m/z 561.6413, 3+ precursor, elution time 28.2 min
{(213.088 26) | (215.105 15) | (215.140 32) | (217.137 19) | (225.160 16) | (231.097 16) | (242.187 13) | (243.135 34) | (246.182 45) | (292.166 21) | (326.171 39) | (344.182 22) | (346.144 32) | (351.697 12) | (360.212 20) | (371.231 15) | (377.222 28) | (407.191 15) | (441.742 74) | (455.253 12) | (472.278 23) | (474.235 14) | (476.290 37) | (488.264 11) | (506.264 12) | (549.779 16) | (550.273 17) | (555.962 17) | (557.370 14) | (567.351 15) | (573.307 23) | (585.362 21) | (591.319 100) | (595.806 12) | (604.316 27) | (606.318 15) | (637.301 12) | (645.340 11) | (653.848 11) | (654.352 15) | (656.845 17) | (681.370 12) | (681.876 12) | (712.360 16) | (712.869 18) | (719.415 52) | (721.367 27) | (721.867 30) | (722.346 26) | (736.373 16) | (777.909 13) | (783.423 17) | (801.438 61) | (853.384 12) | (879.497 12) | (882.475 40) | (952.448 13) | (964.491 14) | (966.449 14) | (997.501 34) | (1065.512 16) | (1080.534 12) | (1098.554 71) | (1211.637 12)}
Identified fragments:
- y(2)+ +VK, 246.182
- y(3)+ +M, 377.222
- y(4)+ +V, 476.290
- y(5)+ +D, 591.319
- y(6)+ +K, 719.415
- y(6)++, 360.212
- y(7)+ +Y, 882.475
- y(7)++, 441.742
- y(8)+ +D, 997.501
- y(9)+ +T, 1098.554
- y(9)++, 549.779
- y(10)+ +I, 1211.637
- y(10)++, 606.318
- y(11)++ +T, 656.845
- y(12)++ +E, 721.367
- y(13)++ +I, 777.909
- b(2)+ +KI, 242.187
- b(3)+ +E, 371.231
- b(4)+ +T, 472.278
- b(5)+ +I, 585.362
- b(7)+ +TD, 801.438
- b(10)++ +YKD, 604.316
- b(11)++ +V, 653.848
- y(5)-H2O+, 573.307
- y(6)-NH3++, 351.697
- y(9)-H2O+, 1080.534
- y(12)-H2O++, 712.360
- b(2)-NH3+, 225.160
- b(4)-NH3+, 455.253
- b(5)-H2O+, 567.351
- b(7)-H2O+, 783.423
- b(8)-NH3++, 474.235
- b(10)-NH3++, 595.806
- b(11)-NH3++, 645.340
- a(5)+, 557.370
- precursor-NH3+++, 555.962
- ET-H2O internal, 213.088
- DV internal, 215.105
- TI internal, 215.140
- ET internal, 231.097
- IE internal, 243.135
- YK internal, 292.166
- IET-H2O internal, 326.171
- IET internal, 344.182
- DVM internal, 346.144
- DYK internal, 407.191
- YKDV internal, 506.264
- b(11)++ 13C, 654.352
- y(12)++ 13C, 721.867
Proposed peptides:
1. KIETITDYKDVMVK | firm
Chemical formula: C75H127N17O24S; Monoisotopic mass: 1681.8961 Da; Precursor mass error: +3.6 ppm; Organism: Galleria mellonella; Measured neutral mass: 1681.902 Da; Order not shown by the fragments: V13-K14

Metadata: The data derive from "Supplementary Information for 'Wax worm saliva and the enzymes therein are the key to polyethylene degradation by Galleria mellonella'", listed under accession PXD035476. Sampled organism(s): Galleria mellonella. Experimental condition: material: saliva; time: larva; medium: beeswax. The proteins underwent trypsin digestion. Recorded on Q Exactive HF.